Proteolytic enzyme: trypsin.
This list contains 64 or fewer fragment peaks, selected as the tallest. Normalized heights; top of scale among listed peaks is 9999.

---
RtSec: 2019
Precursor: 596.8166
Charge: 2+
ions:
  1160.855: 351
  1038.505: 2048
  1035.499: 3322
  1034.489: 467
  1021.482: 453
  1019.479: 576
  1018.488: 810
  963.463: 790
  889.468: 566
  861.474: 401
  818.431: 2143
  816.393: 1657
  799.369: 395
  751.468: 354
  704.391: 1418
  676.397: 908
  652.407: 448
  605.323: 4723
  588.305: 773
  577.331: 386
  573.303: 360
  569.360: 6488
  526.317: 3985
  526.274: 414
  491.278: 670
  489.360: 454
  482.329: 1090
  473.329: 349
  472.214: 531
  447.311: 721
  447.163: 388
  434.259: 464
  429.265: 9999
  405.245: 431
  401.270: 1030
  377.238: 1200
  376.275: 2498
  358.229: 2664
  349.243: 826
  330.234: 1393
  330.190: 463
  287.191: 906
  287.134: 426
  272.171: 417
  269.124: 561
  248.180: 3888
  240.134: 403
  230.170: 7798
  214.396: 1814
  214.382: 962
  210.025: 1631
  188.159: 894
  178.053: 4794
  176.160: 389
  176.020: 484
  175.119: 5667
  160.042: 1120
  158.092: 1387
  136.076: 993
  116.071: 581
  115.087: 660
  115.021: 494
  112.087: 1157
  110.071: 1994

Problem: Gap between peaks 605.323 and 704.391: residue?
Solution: The two peaks differ by 99.068; this matches valine (V), residue mass 99.068.

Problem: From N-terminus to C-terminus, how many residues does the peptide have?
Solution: Length: 9 residues.

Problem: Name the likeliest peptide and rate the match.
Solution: (+229.16)-FGGNVNAER
Certainty: 99%
Lower-ranked matches: -

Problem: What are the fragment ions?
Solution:
175.119  y1
588.305  y5
816.393  y8
377.238  b1
434.259  b2
491.278  b3
605.323  b4
704.391  b5
818.431  b6
889.468  b7
158.092  y1-NH3
287.134  y2-NH3
472.214  y4-NH3
799.369  y8-NH3
349.243  a1
577.331  a4
676.397  a5
861.474  a7
112.087  immonium R-NH3
230.170  whole tag

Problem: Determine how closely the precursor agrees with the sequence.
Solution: The calculated m/z is 596.8172, so the error is -1.1 ppm.

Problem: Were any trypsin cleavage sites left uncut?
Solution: It has none.

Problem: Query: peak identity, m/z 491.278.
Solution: The ion observed at m/z 491.278 is b3. It represents the first 3 residues (FGG), charge 1+.

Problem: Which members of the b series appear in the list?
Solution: b1, b2, b3, b4, b5, b6 and b7.